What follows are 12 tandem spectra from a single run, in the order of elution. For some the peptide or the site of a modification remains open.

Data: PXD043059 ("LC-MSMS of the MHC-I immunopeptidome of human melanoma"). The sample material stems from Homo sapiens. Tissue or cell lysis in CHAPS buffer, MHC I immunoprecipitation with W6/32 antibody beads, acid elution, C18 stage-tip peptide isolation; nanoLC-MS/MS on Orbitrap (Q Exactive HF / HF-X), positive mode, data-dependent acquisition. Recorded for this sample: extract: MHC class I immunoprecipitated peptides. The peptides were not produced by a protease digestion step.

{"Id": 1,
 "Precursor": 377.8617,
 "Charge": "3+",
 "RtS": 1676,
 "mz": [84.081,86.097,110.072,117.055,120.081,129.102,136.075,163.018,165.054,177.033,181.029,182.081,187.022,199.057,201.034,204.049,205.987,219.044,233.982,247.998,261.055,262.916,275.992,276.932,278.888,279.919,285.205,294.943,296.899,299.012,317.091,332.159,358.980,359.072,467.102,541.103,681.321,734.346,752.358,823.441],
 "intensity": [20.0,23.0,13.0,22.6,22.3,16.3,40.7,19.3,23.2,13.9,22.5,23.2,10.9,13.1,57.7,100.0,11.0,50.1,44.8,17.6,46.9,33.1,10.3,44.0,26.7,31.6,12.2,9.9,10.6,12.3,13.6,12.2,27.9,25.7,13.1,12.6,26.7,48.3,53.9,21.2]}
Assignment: RYHHSAVVY
ID confidence: 0.85
Other possibilities: anything else (confidence 0.15)
Identified fragments: y1 +Y at 182.081, b5 at 681.321, b6 +A at 752.358, b5-H2O(2+) at 332.159, b6-H2O at 734.346, imm. H at 110.072, imm. Y at 136.075

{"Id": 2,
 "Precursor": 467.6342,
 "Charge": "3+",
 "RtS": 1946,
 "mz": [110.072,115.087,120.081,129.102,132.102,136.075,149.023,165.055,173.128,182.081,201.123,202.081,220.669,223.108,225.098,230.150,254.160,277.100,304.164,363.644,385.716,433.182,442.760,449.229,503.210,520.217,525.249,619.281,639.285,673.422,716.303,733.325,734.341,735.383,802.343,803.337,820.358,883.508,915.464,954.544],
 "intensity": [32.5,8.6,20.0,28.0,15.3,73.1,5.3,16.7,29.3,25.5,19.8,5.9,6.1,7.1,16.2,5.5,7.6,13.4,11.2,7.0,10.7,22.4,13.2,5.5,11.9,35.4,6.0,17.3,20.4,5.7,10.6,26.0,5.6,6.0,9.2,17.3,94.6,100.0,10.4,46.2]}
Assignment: no peptide assigned

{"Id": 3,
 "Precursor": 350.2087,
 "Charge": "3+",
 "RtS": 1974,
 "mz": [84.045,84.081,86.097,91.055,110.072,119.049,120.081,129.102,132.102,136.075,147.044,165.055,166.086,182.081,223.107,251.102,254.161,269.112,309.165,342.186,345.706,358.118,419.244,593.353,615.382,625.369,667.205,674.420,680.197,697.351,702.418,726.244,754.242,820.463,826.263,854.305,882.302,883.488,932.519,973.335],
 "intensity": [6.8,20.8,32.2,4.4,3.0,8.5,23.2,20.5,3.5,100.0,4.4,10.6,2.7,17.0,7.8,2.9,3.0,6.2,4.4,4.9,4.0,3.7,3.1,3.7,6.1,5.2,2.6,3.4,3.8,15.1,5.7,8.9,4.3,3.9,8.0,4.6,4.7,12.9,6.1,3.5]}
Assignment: KMVPPHRAL
ID confidence: 0.70
Other possibilities: anything else (confidence 0.30)
Identified fragments: y1 +L at 132.102, y5 at 593.353, y6(2+) +P at 345.706, b3-NH3 at 342.186, imm. K-NH3 at 84.081, imm. L/I at 86.097, imm. H at 110.072

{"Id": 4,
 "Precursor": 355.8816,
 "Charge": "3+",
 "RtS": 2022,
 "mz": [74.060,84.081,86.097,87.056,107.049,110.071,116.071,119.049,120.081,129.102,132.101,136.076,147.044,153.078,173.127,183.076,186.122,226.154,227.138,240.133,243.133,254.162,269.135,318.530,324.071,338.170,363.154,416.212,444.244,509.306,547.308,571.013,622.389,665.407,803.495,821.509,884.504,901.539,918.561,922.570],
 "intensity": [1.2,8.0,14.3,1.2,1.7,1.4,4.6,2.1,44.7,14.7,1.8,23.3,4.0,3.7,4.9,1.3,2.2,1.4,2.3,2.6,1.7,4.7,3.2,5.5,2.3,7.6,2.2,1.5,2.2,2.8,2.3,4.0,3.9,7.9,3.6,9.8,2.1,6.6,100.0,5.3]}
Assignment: FPRPKRPAP
ID confidence: 0.85
Other possibilities: anything else (confidence 0.15)
Identified fragments: y1 +P at 116.071, y6 at 665.407, y7 +R at 821.509, y8 +P at 918.561, y8-NH3 at 901.539, int. PK at 226.154, int. PR at 254.162, imm. K-NH3 at 84.081, imm. F at 120.081

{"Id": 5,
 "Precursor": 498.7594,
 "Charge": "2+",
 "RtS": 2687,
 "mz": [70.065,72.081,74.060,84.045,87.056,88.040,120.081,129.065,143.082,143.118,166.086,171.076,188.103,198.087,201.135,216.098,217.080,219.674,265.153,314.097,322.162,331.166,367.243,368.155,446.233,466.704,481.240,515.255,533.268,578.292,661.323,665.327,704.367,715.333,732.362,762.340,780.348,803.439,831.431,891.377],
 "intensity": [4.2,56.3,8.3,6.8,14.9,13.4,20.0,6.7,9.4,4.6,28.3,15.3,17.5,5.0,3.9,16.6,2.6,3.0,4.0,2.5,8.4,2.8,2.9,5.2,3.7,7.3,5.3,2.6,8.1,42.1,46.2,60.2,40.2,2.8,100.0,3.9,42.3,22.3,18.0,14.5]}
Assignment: RTSTSQAVF
ID confidence: 0.90
Identified fragments: y1 +F at 166.086, y2 +V at 265.153, b4 at 446.233, b5 +S at 533.268, b6 +Q at 661.323, b6(2+) at 331.166, b7 +A at 732.362, b8 +V at 831.431, b5-H2O at 515.255, b6-H2O(2+) at 322.162, b7-NH3 at 715.333, a7 at 704.367, a8 at 803.439, int. SQ-CO at 188.103, int. SQ-H2O at 198.087, int. SQ at 216.098, imm. V at 72.081, imm. T at 74.060, imm. Q-NH3 at 84.045, imm. F at 120.081

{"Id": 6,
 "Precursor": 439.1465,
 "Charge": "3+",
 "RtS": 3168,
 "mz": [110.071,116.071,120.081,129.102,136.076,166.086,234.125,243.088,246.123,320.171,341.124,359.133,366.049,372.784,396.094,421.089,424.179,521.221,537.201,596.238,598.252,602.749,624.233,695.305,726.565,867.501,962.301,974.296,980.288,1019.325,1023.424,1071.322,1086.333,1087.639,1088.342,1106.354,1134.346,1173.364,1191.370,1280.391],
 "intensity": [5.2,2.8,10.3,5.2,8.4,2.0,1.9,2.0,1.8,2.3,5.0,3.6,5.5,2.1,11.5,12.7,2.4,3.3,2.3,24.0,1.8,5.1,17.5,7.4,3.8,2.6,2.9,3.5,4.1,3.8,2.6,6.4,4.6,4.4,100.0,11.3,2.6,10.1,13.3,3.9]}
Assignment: unidentified

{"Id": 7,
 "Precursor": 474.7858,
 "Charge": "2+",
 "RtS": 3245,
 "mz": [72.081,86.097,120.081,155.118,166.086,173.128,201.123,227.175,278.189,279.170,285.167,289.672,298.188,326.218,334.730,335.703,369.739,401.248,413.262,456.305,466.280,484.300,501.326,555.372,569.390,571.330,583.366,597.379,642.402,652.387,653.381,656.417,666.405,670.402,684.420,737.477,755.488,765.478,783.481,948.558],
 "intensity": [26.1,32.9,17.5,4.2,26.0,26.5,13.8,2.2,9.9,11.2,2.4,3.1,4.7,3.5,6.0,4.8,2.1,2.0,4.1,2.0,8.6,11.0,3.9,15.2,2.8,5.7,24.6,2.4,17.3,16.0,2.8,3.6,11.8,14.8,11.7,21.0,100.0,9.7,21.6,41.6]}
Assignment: RQKAVSLF
ID confidence: 0.95
Identified fragments: y1 +F at 166.086, y2 +L at 279.170, b2 +RQ at 285.167, b3 +K at 413.262, b4 +A at 484.300, b5 +V at 583.366, b6 +S at 670.402, b6(2+) at 335.703, b7 +L at 783.481, b6-H2O at 652.387, b7-H2O at 765.478, a4 at 456.305, a5 at 555.372, a6 at 642.402, a7 at 755.488, parent at 948.558, int. SL-CO at 173.128, int. SL at 201.123, imm. V at 72.081, imm. L/I at 86.097, imm. F at 120.081

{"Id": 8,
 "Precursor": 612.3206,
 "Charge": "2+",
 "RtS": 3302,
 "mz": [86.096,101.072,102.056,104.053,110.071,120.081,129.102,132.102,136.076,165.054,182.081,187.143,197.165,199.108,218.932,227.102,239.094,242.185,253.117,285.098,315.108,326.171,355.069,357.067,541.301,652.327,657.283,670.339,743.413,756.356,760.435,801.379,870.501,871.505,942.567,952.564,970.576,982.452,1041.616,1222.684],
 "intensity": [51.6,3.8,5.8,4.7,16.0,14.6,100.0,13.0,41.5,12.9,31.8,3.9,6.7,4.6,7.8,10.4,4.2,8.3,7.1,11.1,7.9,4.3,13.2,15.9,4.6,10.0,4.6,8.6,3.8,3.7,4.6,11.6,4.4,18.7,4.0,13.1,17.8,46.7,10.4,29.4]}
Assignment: KLPEVSKEMY
ID confidence: 0.90
Identified fragments: y1 +Y at 182.081, y5 at 657.283, y6 +V at 756.356, y8 +PE at 982.452, b2 +KL at 242.185, int. PEV at 326.171, int. PEVSKE at 670.339, imm. L/I at 86.096, imm. E at 102.056, imm. M at 104.053, imm. Y at 136.076

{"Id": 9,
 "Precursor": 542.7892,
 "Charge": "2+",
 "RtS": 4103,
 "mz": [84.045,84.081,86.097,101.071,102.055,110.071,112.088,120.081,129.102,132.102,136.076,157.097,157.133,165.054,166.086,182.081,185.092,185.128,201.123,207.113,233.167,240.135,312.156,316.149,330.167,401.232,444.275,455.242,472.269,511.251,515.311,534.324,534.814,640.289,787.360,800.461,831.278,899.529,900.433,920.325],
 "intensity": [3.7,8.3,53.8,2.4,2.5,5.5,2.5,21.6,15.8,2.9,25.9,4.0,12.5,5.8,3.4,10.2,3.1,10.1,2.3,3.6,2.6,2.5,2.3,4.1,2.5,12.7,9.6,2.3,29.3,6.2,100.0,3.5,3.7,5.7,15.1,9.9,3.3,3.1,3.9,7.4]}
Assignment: ALIFEKGGSY
ID confidence: 0.95
Identified fragments: y1 +Y at 182.081, y5 at 511.251, y6 +E at 640.289, y7 +F at 787.360, b2 +AL at 185.128, a2 at 157.133, imm. E-H2O at 84.045, imm. K-NH3 at 84.081, imm. L/I at 86.097, imm. E at 102.055, imm. F at 120.081, imm. Y at 136.076

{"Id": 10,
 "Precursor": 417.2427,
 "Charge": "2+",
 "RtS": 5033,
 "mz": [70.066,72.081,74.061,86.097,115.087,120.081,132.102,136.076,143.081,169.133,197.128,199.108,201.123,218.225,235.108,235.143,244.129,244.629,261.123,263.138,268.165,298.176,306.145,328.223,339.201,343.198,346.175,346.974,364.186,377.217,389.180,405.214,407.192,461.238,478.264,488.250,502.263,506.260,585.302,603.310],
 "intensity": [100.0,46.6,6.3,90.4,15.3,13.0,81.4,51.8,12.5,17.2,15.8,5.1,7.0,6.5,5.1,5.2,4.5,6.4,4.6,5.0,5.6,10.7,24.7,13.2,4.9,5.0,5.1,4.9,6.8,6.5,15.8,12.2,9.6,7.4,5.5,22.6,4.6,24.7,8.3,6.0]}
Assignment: AAYVTPVL
ID confidence: 0.90
Identified fragments: y1 +L at 132.102, y3 +PV at 328.223, b2 +AA at 143.081, b3 +Y at 306.145, b4 +V at 405.214, b5 +T at 506.260, b6 +P at 603.310, b5-H2O at 488.250, b6-H2O at 585.302, a2 at 115.087, a4 at 377.217, a5 at 478.264, int. PV-CO at 169.133, int. PV at 197.128, int. TP at 199.108, int. VT at 201.123, int. AY at 235.108, int. YV-CO at 235.143, int. YV at 263.138, int. VTP at 298.176, int. YVT-H2O at 346.175, int. YVT at 364.186, int. YVTP at 461.238, imm. P at 70.066, imm. V at 72.081, imm. T at 74.061, imm. L/I at 86.097, imm. Y at 136.076

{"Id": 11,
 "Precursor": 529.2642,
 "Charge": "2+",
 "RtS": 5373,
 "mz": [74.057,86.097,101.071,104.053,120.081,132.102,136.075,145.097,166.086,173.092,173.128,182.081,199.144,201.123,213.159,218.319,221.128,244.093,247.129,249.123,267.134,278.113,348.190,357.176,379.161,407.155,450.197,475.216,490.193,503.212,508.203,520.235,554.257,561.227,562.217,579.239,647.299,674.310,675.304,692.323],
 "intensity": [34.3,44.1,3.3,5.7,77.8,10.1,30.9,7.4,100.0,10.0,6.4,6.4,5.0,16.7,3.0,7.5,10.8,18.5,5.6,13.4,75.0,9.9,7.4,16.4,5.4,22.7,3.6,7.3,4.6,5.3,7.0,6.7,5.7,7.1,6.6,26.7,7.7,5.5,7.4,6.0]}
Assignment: ATYNEIVTF
ID confidence: 0.95
Identified fragments: y1 +F at 166.086, y2 +T at 267.134, b2 +AT at 173.092, b4 +YN at 450.197, b5 +E at 579.239, b6 +I at 692.323, y2-H2O at 249.123, y3-H2O at 348.190, b5-H2O at 561.227, b5-NH3 at 562.217, b6-H2O at 674.310, a2 at 145.097, int. VT-CO at 173.128, int. VT at 201.123, int. IV at 213.159, int. NE at 244.093, int. YN at 278.113, int. NEI at 357.176, int. TYN at 379.161, int. YNE at 407.155, int. TYNE at 508.203, int. YNEI at 520.235, imm. L/I at 86.097, imm. F at 120.081, imm. Y at 136.075

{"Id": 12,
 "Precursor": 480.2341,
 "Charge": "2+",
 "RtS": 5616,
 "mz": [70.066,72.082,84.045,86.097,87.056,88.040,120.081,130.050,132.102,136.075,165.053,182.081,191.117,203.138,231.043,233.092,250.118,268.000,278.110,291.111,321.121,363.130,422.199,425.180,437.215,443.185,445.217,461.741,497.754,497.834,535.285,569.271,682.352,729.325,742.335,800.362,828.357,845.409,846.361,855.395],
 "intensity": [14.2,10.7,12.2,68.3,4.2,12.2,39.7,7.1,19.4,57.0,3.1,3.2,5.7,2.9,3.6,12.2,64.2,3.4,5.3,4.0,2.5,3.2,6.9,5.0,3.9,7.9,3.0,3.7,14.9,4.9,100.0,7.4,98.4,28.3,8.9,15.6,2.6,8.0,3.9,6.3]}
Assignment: NYFMSKGI
ID confidence: 0.55
Other possibilities: anything else (confidence 0.45)
Identified fragments: y1 +I at 132.102, y5 at 535.285, y6 +F at 682.352, y7 +Y at 845.409, b2 +NY at 278.110, b3 +F at 425.180, b7 at 828.357, a1 at 87.056, a2 at 250.118, a7 at 800.362, imm. L/I at 86.097, imm. F at 120.081, imm. Y at 136.075